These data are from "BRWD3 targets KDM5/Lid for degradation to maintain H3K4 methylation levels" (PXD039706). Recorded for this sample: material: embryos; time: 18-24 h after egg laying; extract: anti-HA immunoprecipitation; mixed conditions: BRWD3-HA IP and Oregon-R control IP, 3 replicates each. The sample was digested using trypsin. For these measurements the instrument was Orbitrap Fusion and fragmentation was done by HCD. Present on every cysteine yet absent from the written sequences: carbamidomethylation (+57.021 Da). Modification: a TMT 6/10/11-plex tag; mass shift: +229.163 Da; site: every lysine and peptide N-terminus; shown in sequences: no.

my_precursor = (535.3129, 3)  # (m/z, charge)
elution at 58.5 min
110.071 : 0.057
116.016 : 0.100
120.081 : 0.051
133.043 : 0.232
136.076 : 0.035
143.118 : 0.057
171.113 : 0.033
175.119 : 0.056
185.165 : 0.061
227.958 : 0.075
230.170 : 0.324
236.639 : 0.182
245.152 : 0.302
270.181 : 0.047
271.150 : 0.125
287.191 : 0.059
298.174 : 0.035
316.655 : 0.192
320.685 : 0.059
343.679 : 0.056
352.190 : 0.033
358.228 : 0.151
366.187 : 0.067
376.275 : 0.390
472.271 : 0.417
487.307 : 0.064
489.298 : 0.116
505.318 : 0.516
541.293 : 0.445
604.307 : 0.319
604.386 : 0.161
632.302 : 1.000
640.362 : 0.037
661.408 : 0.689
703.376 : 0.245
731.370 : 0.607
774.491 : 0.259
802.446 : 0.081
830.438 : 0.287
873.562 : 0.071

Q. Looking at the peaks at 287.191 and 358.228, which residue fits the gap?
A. The observed gap, 71.037, agrees with the residue mass of alanine (A), 71.037.

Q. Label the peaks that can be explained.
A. {"632.302": "b4", "661.408": "y4", "731.370": "b5", "505.318": "y2", "472.271": "b3", "376.275": "y1", "230.170": "intact tag", "604.307": "a4", "830.438": "b6", "774.491": "y5", "703.376": "a5", "133.043": "C(cam) immonium", "604.386": "y3", "358.228": "b2", "802.446": "a6", "873.562": "y6", "487.307": "y2-H2O", "287.191": "b1", "143.118": "internal-LG-CO", "270.181": "internal-VLG", "171.113": "internal-LG"}

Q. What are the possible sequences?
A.
* GANCVVLGVEK | 99%

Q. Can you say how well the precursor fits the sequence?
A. Compared with the calculated m/z (535.3129), the error amounts to 0.0 ppm.

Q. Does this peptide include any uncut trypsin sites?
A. Count: 0.

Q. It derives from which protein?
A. Proteasome subunit alpha type-7-1 (Prosalpha4, P22769), residues 39 to 49 (shared; other genes: 1).

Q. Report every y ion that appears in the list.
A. y1, y2, y3, y4, y5 and y6.